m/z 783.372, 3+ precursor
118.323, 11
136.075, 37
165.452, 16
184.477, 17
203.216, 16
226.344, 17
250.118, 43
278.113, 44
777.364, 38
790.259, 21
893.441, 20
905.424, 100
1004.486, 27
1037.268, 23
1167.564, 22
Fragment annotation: y7 (777.364); y8 (905.424); y9 (1004.486); y10 (1167.564); b2 (278.113); a2 (250.118); immonium Y (136.075)
Sequence: NYSGLIDSLM[Oxidation]AYVQNC[Carbamidomethyl]VAASR, 0.90
Modified residues: oxidation on M10 and carbamidomethylation on C16
Backbone bonds with an ion: 5 of 20
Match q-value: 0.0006
Residues whose order the peaks leave open: N1-Y2, S3-A11, N15-R21

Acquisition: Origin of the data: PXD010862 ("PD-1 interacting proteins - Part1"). Source organism: Mus musculus. Sample details: material: CD4+ effector T cells; extract: Strep-Tactin affinity purification of PD-1 complexes. Digest: trypsin. Tandem mass spectra were obtained on Orbitrap Fusion Lumos. Fragment peaks have been charge-reduced to 1+ wherever their charge could be determined.